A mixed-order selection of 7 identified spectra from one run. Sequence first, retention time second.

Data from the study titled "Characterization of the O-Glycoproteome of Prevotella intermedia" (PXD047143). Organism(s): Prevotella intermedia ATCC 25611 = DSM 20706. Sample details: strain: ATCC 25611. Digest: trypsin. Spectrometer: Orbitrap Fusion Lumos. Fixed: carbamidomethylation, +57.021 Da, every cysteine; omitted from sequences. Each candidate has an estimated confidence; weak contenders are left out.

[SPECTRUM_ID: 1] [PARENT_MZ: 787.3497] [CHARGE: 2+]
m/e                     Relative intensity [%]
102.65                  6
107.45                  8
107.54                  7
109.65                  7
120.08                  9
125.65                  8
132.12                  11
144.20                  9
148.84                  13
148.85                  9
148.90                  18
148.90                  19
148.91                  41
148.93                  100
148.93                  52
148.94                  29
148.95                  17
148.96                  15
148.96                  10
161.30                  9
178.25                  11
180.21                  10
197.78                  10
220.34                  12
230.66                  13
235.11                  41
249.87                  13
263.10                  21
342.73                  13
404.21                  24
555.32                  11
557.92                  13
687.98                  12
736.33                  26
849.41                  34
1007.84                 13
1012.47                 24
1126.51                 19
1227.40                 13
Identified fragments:
imm(F)	120.08
a2	235.11
b2	263.10
y3	404.21
y6	736.33
y7	849.41
y8	1012.47
y9	1126.51
Candidate: DFGQNYLNSMQEK
P(correct): 0.99
Elution time: 40.6 minutes

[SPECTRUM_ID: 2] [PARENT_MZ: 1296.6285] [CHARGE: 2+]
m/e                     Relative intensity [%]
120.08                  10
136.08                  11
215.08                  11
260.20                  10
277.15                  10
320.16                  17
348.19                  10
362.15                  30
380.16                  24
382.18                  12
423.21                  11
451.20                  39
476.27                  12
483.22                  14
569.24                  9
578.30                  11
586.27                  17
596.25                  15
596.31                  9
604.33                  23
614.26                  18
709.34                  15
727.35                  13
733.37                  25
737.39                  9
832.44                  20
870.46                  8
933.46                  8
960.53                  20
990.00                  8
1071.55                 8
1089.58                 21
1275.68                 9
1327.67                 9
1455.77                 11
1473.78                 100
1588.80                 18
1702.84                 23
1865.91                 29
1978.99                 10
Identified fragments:
imm(F)	120.08
imm(Y)	136.08
b2-H2O	215.08
y2	260.20
internal YL	277.15
internal TFA	320.16
internal AYL	348.19
b3-H2O	362.15
b3	380.16
internal FAY	382.18
a4	423.21
b4	451.20
y4	476.27
internal TFAY	483.22
a5	586.27
b5-H2O	596.25
y6	604.33
b5	614.26
b6-H2O	709.34
b6	727.35
y7	733.37
y14^2	737.39
y8	832.44
y17^2	933.46
y9	960.53
y18^2	990.00
y10	1089.58
y12	1275.68
y14-H2O	1455.77
y14	1473.78
y15	1588.80
y16	1702.84
y17	1865.91
y18	1978.99
Candidate: MTFAYLYNDPTSVEKVEGASELK
P(correct): 0.99
Elution time: 45.8 minutes

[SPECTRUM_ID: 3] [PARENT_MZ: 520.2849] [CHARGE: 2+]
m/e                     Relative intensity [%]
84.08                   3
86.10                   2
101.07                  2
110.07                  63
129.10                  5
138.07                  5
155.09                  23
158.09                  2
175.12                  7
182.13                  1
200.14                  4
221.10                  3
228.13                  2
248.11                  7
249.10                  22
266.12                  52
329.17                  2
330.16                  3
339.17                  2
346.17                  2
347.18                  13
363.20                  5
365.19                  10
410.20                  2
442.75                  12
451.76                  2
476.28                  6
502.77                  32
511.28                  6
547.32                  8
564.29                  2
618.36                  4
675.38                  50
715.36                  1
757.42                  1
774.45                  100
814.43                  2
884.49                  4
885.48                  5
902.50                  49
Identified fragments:
imm(L/I)	86.10
imm(Q)	101.07
imm(H)	110.07
y1-NH3	158.09
y1	175.12
internal QV-CO	200.14
internal QV	228.13
b2-H2O	248.11
b2-NH3	249.10
b2	266.12
y3-NH3	346.17
b3-H2O	347.18
y3	363.20
b3	365.19
y9-H2O^2	442.75
y9^2	451.76
y4	476.28
precursor-H2O^2	511.28
y5	547.32
b6	564.29
y6	618.36
y7	675.38
y8-NH3	757.42
y8	774.45
y9-H2O	884.49
y9-NH3	885.48
y9	902.50
Candidate: HQVGAALSTR
P(correct): 0.99
Elution time: 21.1 minutes

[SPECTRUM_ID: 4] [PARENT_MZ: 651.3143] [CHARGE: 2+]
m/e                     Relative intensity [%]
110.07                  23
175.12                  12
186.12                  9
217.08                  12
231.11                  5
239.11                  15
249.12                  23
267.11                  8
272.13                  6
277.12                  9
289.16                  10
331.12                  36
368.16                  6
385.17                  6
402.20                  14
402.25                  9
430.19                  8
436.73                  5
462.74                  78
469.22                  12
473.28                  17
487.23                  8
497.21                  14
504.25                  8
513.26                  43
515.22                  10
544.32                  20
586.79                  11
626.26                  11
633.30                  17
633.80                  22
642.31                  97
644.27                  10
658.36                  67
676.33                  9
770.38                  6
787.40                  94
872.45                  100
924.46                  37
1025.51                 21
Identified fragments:
imm(H)	110.07
y1	175.12
internal TH	239.11
a2	249.12
internal HE	267.11
y2-NH3	272.13
b2	277.12
y2	289.16
internal THE	368.16
y3	402.25
y8^2	462.74
y4	473.28
a4	487.23
b4-H2O	497.21
y9-H2O^2	504.25
y9^2	513.26
b4	515.22
y5	544.32
y10^2	586.79
b5-H2O	626.26
precursor-H2O^2	642.31
b5	644.27
y6	658.36
y7-NH3	770.38
y7	787.40
y8	924.46
y9	1025.51
Candidate: EFTHENAAINR
P(correct): 0.99
Elution time: 22.7 minutes

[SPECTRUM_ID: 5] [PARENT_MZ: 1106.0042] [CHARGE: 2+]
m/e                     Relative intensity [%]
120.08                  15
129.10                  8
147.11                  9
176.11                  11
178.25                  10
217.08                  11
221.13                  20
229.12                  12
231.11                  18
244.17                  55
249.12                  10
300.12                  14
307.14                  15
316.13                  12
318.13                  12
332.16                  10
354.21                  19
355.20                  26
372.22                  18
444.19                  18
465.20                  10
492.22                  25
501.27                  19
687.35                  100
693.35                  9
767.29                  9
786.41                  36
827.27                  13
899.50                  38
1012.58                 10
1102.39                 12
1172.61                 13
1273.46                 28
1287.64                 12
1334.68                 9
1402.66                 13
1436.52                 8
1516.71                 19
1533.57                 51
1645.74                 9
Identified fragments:
imm(F)	120.08
y1-H2O	129.10
y1	147.11
internal TD	217.08
a2	221.13
b2-H2O	231.11
y2	244.17
b2	249.12
internal TTD-H2O	300.12
internal WE	316.13
internal TTD	318.13
b3-H2O	332.16
y3-H2O	354.21
y3-NH3	355.20
y3	372.22
internal WEQ	444.19
b4	465.20
y4	501.27
y5	687.35
y6	786.41
y7	899.50
y8	1012.58
y9	1172.61
y10	1287.64
y11	1402.66
y12	1516.71
y13	1645.74
Candidate: FTTDTENDDCILVWEQPK
P(correct): 0.90
Elution time: 46.9 minutes

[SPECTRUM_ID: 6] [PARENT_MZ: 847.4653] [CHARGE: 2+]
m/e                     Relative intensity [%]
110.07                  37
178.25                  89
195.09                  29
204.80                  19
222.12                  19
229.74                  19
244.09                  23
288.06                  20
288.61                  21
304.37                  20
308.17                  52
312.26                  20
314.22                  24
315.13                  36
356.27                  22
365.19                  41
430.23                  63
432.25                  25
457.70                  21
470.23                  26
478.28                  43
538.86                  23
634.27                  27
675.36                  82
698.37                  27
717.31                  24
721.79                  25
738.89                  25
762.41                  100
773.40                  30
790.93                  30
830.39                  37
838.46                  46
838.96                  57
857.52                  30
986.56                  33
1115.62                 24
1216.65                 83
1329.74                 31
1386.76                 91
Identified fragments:
imm(H)	110.07
internal GH	195.09
b3	308.17
b4	365.19
b5	478.28
b14^2	738.89
y14^2	762.41
y15^2	790.93
precursor-H2O^2	838.46
precursor-NH3^2	838.96
y8	857.52
y9	986.56
y10	1115.62
y11	1216.65
y12	1329.74
y13	1386.76
Candidate: LGHGLTEESSRPLVAK
P(correct): 0.99
Elution time: 25.6 minutes

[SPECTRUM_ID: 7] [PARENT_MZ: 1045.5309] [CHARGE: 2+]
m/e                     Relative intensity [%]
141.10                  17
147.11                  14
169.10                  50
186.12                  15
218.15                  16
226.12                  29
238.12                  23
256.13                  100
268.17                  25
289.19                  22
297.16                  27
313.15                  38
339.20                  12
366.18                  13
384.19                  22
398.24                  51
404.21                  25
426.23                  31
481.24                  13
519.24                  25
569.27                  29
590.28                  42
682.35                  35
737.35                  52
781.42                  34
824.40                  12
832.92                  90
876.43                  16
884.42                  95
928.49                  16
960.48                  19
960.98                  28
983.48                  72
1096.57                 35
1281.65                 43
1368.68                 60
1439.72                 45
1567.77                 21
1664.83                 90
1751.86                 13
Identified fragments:
internal PA-CO	141.10
y1	147.11
internal PA	169.10
y2	218.15
internal PGA	226.12
internal PAS-H2O	238.12
internal PAS	256.13
b3	268.17
y3	289.19
internal PGAA	297.16
internal ASPG	313.15
b4	339.20
internal FFA	366.18
internal PGAAS	384.19
a5	398.24
y4	404.21
b5	426.23
internal PASPGA	481.24
y5	519.24
y6	590.28
y7	737.35
y17-NH3^2	824.40
y17^2	832.92
y18^2	876.43
y8	884.42
y20^2	960.48
y20^2+i	960.98
y9	983.48
y10	1096.57
y12	1281.65
y13	1368.68
y14	1439.72
y16	1567.77
y17	1664.83
y18	1751.86
Candidate: GLPASPGAASGQIVFFADDAAK
P(correct): 0.99
Elution time: 48.3 minutes